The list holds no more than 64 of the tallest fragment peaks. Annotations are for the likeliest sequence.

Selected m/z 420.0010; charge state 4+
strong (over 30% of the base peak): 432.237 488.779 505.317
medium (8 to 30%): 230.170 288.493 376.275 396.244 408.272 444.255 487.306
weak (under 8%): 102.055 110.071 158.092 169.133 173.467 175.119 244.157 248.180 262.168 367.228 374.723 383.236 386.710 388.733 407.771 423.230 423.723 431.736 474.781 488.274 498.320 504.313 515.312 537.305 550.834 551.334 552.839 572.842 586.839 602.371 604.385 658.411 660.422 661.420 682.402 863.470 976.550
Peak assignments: 376.28 = y1, 505.32 = y2, 604.39 = y3, 367.23 = b1, 262.17 = b2 2+, 374.72 = b4 2+, 863.47 = b5, 432.24 = b5 2+, 288.49 = b5 3+, 976.55 = b6, 488.78 = b6 2+, 537.31 = b7 2+, 586.84 = b8 2+, 487.31 = y2-H2O, 244.16 = y2-H2O 2+, 602.37 = b3-H2O, 423.23 = b5-H2O 2+, 423.72 = b5-NH3 2+, 102.06 = imm E, 110.07 = imm H, 230.17 = whole tag
Top hit: (+229.16)-HRPQDLPVEK(+229.16) [99%]
Chemical formula: C69[13C]8H127N19[15N]2O20
Calculated monoisotopic mass: 1675.9775 Da
Precursor error: -1.6 ppm
Bonds covered: 8 of 9
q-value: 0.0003
Source protein: chitinase (CTHT_0018850, G0S2X6)
Taxon: Chaetomium thermophilum
Precursor neutral mass: 1675.975 Da
Stretches of unproven order: P3-Q4

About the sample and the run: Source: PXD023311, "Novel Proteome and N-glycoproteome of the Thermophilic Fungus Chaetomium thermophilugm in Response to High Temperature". Species of origin: Thermochaetoides thermophila. Conditions of this sample: strain: CGMCC 3.17990; material: mycelium; medium: CCM medium; time: 3 days growth; temperature: 30, 50 and 55 °C mixed in one TMT set; fraction: 18. Proteins were proteolysed with trypsin. Mass spectrometer: Q Exactive Plus. Fragmentation method: HCD.